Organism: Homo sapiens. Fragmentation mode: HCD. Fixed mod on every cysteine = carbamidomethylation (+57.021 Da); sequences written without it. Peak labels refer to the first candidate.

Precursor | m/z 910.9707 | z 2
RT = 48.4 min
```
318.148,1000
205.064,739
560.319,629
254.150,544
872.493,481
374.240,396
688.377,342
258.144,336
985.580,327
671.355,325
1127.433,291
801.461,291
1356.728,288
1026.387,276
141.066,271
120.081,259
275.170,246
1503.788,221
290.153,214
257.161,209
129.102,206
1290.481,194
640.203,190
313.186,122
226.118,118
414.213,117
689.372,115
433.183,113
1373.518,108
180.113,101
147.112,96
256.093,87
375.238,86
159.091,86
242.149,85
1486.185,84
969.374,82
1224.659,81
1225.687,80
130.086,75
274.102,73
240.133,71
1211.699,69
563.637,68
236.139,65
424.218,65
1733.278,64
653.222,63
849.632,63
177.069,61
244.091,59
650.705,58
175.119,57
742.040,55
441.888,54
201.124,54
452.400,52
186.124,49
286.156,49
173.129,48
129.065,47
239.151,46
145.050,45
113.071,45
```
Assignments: y_1 147.112 | y_2 275.170 | y_3 374.240 | y_4 560.319 | y_5 688.377 | y_6 801.461 | y_7 872.493 | y_8 985.580 | y_11 1356.728 | y_12 1503.788 | b_2 205.064 | b_3 318.148 | y_1-H2O 129.102 | y_1-NH3 130.086 | y_2-H2O 257.161 | y_2-NH3 258.144 | y_5-NH3 671.355 | y_10-NH3 1224.659 | b_2-CH4SO 141.066 | b_3-CH4SO 254.150 | a_2 177.069 | a_3 290.153 | QL internal 242.149 | DQ internal 244.091 | WV internal 286.156 | QLA internal 313.186 | QWV internal 414.213 | imm(F) 120.081 | imm(W) 159.091
Candidates:
  M(+15.99)GLFDQQLALQWVQK (confidence 99%)
Modifications: oxidation on M1; Precursor neutral mass: 1819.927 Da; Order not shown by the fragments: M1-G2, D5-Q7